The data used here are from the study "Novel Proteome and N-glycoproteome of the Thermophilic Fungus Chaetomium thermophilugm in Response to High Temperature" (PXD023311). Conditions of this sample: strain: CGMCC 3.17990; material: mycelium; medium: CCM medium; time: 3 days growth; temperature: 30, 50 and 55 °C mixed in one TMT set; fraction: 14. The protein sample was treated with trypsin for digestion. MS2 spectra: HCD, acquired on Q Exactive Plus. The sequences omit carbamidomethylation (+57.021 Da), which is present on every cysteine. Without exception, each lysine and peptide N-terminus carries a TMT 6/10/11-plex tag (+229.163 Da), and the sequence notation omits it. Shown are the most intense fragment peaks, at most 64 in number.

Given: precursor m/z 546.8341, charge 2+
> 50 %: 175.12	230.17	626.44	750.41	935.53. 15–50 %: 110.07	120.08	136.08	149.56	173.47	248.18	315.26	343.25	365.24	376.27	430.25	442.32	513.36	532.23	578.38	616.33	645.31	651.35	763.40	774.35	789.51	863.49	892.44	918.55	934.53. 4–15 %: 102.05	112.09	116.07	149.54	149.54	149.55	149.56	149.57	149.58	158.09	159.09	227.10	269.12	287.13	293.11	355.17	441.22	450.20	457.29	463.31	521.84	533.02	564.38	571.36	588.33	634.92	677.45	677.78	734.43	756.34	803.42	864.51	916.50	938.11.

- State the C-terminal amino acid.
  The residue is arginine (R).

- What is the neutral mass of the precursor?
  Mass (neutral) 1091.654 Da, computed as (m/z − 1.00728) × 2.

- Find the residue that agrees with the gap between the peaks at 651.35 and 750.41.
  The residue matching the gap of 99.06 is valine (V), residue mass 99.07.

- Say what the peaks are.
  y1 +R 175.12, y5 651.35, y6 +V 750.41, b1 +I 343.25, b2 +V 442.32, b3 +A 513.36, b4 +L 626.44, b5 +Y 789.51, b6 +E 918.55, y1-NH3 158.09, y2-NH3 287.13, y3-NH3 450.20, a1 315.26, imm E 102.05, imm R-NH3 112.09, imm Y 136.08, intact tag 230.17

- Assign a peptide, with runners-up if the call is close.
  IVALYER
Confidence: near certain

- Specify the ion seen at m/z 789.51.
  The signal at m/z 789.51 corresponds to b5, namely the first 5 residues (IVALY), charge 1+.